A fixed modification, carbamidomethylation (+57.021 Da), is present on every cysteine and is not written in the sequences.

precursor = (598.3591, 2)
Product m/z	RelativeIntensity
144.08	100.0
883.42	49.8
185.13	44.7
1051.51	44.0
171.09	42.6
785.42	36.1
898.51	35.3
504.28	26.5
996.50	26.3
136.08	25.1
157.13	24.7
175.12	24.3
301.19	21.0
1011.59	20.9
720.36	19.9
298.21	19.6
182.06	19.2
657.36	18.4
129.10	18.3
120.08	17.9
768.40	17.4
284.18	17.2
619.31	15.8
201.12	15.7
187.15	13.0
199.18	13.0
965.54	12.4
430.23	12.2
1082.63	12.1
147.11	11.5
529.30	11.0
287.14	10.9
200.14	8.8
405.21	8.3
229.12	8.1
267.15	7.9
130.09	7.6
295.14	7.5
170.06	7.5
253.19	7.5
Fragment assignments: y1 +K = 147.11, y3 +GP = 301.19, y4 +E = 430.23, y5 +V = 529.30, y6 +Q = 657.36, y7 +Q = 785.42, y8 +L = 898.51, y9 +L = 1011.59, y10 +A = 1082.63, b2 +IA = 185.13, b3 +L = 298.21, y1-H2O = 129.10, y1-NH3 = 130.09, y7-NH3 = 768.40, a2 = 157.13
Hits:
- IALLQQVEGPK: 99%
Modifications: none
Chemical formula: C54H94N14O16
Monoisotopic mass: 1194.6972 Da
Precursor error: +5.4 ppm
Bond coverage: 9 of 10
Neutral mass: 1194.704 Da

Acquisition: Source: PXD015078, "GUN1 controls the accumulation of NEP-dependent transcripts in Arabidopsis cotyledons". Sample: Arabidopsis thaliana. Sample conditions: strain: Col-0; genotype: wild type; material: seedlings (cotyledons); treatment: lincomycin; time: 6 days after sowing; extract: soluble protein fraction. Protein digestion was performed with trypsin. Data acquired on Q Exactive.